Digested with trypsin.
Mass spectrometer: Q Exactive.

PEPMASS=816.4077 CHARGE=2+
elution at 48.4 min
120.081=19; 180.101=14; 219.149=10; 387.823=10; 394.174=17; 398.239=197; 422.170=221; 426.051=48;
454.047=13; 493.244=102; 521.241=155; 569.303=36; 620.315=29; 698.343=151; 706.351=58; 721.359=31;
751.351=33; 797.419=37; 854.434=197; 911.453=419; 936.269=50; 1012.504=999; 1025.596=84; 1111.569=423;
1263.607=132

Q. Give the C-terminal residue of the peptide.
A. It is lysine (K).

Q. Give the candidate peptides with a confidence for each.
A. [-17.0265]-QYFVVTGGVEGNPGPK
Probability: 0.99

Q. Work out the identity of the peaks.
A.
120.081  imm. F
394.174  a3
398.239  y4
422.170  b3
493.244  a4
521.241  b4
569.303  y6
620.315  b5
698.343  y7
721.359  b6
797.419  y8
854.434  y9
911.453  y10
1012.504  y11
1111.569  y12